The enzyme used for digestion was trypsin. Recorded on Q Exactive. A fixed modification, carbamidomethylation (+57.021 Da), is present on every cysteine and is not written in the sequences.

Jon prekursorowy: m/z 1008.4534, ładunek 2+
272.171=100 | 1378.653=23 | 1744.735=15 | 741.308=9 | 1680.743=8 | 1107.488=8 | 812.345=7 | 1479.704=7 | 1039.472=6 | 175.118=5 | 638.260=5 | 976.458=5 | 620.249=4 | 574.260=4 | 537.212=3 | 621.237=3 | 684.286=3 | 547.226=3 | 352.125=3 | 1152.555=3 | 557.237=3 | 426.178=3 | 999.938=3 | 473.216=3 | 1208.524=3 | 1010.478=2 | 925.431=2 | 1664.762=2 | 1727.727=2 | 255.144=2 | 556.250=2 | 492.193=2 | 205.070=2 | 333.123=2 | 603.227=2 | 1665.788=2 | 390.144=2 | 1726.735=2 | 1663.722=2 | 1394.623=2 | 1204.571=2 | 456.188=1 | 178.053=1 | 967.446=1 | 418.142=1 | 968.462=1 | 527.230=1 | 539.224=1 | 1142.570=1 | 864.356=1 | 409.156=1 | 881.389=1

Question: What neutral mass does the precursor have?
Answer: Multiplying (m/z − 1.00728) by 2 gives a neutral mass of 2014.892 Da.

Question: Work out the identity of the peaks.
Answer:
y2: 272.171
y12: 1378.653
b16: 1744.735
y6: 741.308
b16-CH4SO: 1680.743
y7: 812.345
y13: 1479.704
y9: 1039.472
y1: 175.118
b6: 638.260
precursor-CH4SO^2: 976.458
b6-H2O: 620.249
b6-CH4SO: 574.260
b5: 537.212
b6-NH3: 621.237
y5: 684.286
y4: 547.226
y10: 1152.555
precursor-NH3^2: 999.938
b5-CH4SO: 473.216
y8: 925.431
y15: 1664.762
b16-NH3: 1727.727
y2-NH3: 255.144
M[+15.9949]GQ internal: 333.123
GM[+15.9949]GQ internal: 390.144
b16-H2O: 1726.735
b11: 1204.571
b8: 864.356
b4: 409.156

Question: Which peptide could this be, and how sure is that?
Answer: FGM[+15.9949]GQTPEINLAGHCDPR
Certainty: 99%

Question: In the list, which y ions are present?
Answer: y1, y2, y4, y5, y6, y7, y8, y9, y10, y12, y13 and y15.

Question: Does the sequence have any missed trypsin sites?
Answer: None.

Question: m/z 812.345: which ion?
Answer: The ion at m/z 812.345 is y7, corresponding to the last 7 residues (AGHCDPR), charge 1+.